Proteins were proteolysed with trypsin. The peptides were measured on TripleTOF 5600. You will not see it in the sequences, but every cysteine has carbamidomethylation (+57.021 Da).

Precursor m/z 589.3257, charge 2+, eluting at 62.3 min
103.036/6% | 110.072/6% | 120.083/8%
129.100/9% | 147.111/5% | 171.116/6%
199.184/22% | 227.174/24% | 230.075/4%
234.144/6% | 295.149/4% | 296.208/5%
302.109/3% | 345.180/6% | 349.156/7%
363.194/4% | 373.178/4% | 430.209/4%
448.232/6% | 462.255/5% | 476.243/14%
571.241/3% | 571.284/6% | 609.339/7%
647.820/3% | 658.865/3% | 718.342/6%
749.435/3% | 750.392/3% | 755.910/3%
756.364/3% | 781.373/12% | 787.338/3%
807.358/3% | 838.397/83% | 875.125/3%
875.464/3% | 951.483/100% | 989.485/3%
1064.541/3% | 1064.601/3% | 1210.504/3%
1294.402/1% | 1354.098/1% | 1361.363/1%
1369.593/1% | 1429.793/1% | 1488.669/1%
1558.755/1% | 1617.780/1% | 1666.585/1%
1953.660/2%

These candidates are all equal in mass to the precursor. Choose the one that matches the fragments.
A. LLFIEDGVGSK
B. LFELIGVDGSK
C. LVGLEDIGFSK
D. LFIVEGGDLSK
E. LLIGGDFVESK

Candidate E: LLIGGDFVESK. Series b and y, matched ions: 5 for A, 2 for B, 2 for C, 3 for D and 9 for E.

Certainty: 99%
Matched peaks: y1 at 147.111, y2 at 234.144, y3 at 363.194, y4 at 462.255, y7 at 781.373, y8 at 838.397, y9 at 951.483, y9++ at 476.243, b2 at 227.174, y3-H2O at 345.180, a2 at 199.184, imm(F) at 120.083